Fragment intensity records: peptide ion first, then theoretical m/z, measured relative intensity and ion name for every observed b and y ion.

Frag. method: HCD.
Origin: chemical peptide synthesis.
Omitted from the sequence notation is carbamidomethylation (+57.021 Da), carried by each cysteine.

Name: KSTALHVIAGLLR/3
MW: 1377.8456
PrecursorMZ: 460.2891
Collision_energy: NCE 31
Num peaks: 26
159.09 4 b3++
175.12 32 y1
216.13 2 b2
251.16 5 b5++
288.20 5 y2
319.68 58 b6++
321.72 1 y6++
369.22 20 b7++
388.22 2 b4
401.29 3 y3
425.76 6 b8++
439.78 26 y8++
458.31 31 y4
461.28 4 b9++
489.79 2 b10++
496.32 5 y9++
501.30 23 b5
529.35 80 y5
531.84 5 y10++
582.37 12 y11++
625.88 46 y12++
638.36 35 b6
642.43 100 y6
737.43 8 b7
741.50 39 y7
878.56 12 y8

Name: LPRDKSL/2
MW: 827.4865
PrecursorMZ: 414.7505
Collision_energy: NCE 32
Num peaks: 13
132.10 15 y1
211.14 1 b2
219.13 17 y2
305.69 4 b5++
349.20 26 b6++
358.21 50 y6++
367.25 3 b3
462.26 1 y4
482.27 7 b4
610.37 33 b5
618.36 7 y5
697.40 15 b6
715.41 100 y6

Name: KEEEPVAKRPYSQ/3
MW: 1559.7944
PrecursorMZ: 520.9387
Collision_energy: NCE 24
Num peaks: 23
147.08 48 y1
234.11 12 y2
258.14 4 b2
307.15 6 b5++
356.68 2 b6++
387.19 2 b3
389.71 5 y6++
425.23 19 y7++
494.22 8 y4
516.23 21 b4
523.29 55 y9++
534.30 14 b9++
587.81 8 y10++
613.28 7 b5
650.33 8 y5
652.34 32 y11++
664.35 8 b11++
707.87 31 b12++
712.35 7 b6
716.86 100 y12++
778.42 8 y6
783.39 4 b7
849.46 12 y7

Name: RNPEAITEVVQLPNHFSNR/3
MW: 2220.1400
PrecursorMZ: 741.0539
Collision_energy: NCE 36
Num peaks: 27
175.12 11 y1
330.66 6 y5++
341.19 1 b6++
376.19 8 y3
387.69 2 y6++
391.71 7 b7++
436.21 12 y7++
456.23 4 b8++
492.75 5 y8++
497.25 5 b4
505.77 6 b9++
523.26 13 y4
568.28 16 b5
660.32 12 y5
681.37 15 b6
774.36 8 y6
782.42 9 b7
871.42 100 y7
911.46 54 b8
984.50 18 y8
1010.53 26 b9
1109.59 16 b10
1112.56 21 y9
1211.63 10 y10
1237.65 8 b11
1310.70 2 y11
1350.74 2 b12

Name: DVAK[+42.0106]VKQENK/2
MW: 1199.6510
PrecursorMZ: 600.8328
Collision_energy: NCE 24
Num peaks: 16
147.11 20 y1
215.10 23 b2
261.16 52 y2
390.20 7 y3
456.25 39 b4
458.27 20 y7++
493.79 100 y8++
518.26 19 y4
543.32 50 y9++
555.31 22 b5
646.35 44 y5
745.42 48 y6
915.53 23 y7
940.51 36 b8
986.56 34 y8
1054.55 10 b9

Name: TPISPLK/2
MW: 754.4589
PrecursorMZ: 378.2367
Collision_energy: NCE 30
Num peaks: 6
147.11 43 y1
199.11 54 b2
312.19 21 b3
399.22 9 b4
444.28 46 y4
557.37 100 y5

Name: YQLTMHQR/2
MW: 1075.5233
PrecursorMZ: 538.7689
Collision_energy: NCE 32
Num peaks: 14
175.12 10 y1
286.14 4 y4++
292.13 48 b2
303.18 10 y2
336.67 4 y5++
393.21 8 y6++
405.21 4 b3
440.24 16 y3
457.24 3 y7++
506.26 1 b4
571.28 22 y4
672.32 60 y5
785.41 100 y6
913.47 8 y7